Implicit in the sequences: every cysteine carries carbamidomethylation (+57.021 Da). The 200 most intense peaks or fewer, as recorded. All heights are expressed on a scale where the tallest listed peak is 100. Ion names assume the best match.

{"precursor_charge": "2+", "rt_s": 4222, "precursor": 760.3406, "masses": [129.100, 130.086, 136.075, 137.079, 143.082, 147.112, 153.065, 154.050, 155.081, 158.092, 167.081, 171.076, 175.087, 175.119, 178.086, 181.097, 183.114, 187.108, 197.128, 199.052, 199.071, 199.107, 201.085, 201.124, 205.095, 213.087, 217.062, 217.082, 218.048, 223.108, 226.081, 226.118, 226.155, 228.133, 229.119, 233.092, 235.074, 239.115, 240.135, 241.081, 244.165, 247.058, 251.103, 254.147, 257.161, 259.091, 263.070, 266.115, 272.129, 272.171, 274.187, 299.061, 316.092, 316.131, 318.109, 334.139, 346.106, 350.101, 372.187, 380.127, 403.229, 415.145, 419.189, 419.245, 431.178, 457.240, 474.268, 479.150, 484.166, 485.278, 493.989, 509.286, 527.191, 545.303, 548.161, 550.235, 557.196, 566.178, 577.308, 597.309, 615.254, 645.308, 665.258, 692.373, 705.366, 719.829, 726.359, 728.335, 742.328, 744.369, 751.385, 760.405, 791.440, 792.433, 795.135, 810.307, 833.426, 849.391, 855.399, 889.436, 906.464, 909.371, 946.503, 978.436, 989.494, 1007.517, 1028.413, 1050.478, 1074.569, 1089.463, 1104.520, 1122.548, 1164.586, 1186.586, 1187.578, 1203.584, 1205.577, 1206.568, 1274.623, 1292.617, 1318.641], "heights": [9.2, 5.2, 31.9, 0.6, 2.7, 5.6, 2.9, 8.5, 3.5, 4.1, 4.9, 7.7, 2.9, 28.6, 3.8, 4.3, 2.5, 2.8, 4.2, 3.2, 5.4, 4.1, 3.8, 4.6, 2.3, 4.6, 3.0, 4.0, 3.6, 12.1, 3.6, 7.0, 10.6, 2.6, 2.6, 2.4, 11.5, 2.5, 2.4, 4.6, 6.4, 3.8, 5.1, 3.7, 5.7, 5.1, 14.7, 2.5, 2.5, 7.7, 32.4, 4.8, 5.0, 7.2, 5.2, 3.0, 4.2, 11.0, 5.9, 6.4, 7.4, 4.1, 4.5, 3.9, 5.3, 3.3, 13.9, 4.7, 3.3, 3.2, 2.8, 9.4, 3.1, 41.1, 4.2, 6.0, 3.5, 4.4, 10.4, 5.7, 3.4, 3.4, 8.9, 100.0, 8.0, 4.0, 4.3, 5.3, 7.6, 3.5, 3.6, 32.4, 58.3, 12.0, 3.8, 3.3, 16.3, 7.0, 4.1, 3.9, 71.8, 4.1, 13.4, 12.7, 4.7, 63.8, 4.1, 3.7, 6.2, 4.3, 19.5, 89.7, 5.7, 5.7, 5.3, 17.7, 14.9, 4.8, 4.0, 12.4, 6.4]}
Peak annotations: 136.075 Imm-Y, 137.079 Imm-Y+i, 143.082 int. AA, 158.092 y1-NH3, 175.119 y1, 199.071 int. DT-H2O, 201.085 int. AE, 201.124 int. EV-CO, 217.082 int. DT, 223.108 a2, 229.119 int. EV, 233.092 b2-H2O, 235.074 int. SM(+15.99), 251.103 b2, 257.161 y2-NH3, 263.070 int. M(+15.99)D, 274.187 y2, 334.139 b3-CH4SO, 350.101 int. SM(+15.99)D, 380.127 b3-H2O, 403.229 y3, 431.178 int. DTDV, 457.240 y4-NH3, 474.268 y4, 545.303 y5, 692.373 y6, 791.440 y7, 889.436 y8-NH3, 906.464 y8, 1007.517 y9, 1122.548 y10, 1205.577 y11-CH4SO, 1292.617 y12-CH4SO
Interpretation: YSM(+15.99)DTDVFAAEVR (very strong)
Elemental formula: C65H98N16O24S
Matched intensity: 57%
Backbone bonds with an ion: 11 of 12
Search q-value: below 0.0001
Order taken from the database: Y1-S2

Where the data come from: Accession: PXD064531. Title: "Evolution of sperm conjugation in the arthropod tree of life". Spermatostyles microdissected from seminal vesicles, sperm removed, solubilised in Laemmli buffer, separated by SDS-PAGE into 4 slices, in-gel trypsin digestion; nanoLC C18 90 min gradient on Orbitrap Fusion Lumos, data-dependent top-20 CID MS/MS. Experimental condition: organism: Cuerna striata; material: spermatostyles (pooled from several males); extract: SDS-PAGE gel slice, in-gel tryptic digest; fraction: gel slice 2. For digestion, trypsin was used. The instrument in this experiment was Orbitrap Fusion Lumos.